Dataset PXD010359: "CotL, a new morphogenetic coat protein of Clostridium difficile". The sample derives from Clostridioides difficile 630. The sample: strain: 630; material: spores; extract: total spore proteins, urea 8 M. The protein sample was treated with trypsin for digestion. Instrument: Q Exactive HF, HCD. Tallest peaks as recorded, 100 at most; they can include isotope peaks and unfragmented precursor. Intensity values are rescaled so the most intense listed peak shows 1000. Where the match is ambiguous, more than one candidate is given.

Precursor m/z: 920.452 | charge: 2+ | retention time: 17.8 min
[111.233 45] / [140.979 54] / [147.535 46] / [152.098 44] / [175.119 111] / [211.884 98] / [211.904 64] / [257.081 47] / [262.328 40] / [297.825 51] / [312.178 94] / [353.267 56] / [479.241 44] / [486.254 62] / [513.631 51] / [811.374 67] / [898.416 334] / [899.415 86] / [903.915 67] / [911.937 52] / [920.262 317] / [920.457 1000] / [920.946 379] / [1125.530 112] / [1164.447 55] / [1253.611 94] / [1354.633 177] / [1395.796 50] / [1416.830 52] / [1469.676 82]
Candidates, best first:
* KEIDTQNISQNQEHR (near certain, 99%)
Mods: none
Chemical formula: C74H122N26O29
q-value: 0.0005
Measured neutral mass: 1838.889 Da
Peak assignments: 175.12: y1, 312.18: y2, 486.25: b4, 811.37: y6, 898.42: y7, 899.42: y7 isotope, 911.94: parent-NH3^2, 920.46: parent^2, 1125.53: y9, 1253.61: y10, 1354.63: y11, 1469.68: y12